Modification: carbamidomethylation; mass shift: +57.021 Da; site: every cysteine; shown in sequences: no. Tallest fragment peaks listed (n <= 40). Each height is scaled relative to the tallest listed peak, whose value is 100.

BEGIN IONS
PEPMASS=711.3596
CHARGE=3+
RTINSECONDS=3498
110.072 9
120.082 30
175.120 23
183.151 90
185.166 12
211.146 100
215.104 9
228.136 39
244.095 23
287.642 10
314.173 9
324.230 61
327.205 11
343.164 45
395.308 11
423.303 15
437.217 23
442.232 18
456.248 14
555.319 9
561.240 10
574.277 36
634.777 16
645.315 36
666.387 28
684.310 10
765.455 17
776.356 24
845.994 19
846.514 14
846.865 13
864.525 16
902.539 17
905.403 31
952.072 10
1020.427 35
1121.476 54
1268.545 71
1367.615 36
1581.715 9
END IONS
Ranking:
1) PLLVQDVVFTDEMAHFDR [secure]
Elemental formula: C96H146N24O29S
Monoisotopic mass: 2131.0408 Da
Measured neutral mass: 2131.057 Da
Order taken from the database: P1-L2, F16-D17
Interpreted peaks:
y1 175.120
y3 437.217
y4 574.277
y4 2+ 287.642
y5 645.315
y6 776.356
y7 905.403
y8 1020.427
y9 1121.476
y9 2+ 561.240
y10 1268.545
y10 2+ 634.777
y11 1367.615
y11 2+ 684.310
y13 1581.715
b2 211.146
b3 324.230
b4 423.303
b6 666.387
b7 765.455
b8 864.525
b8-H2O 846.514
a2 183.151
internal-DV 215.104
internal-VQ 228.136
internal-QD 244.095
internal-DVV 314.173
internal-VQD 343.164
internal-VQDV 442.232
internal-LVQD 456.248
H immonium 110.072
F immonium 120.082

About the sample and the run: The sample derives from Homo sapiens. Frag. method: HCD.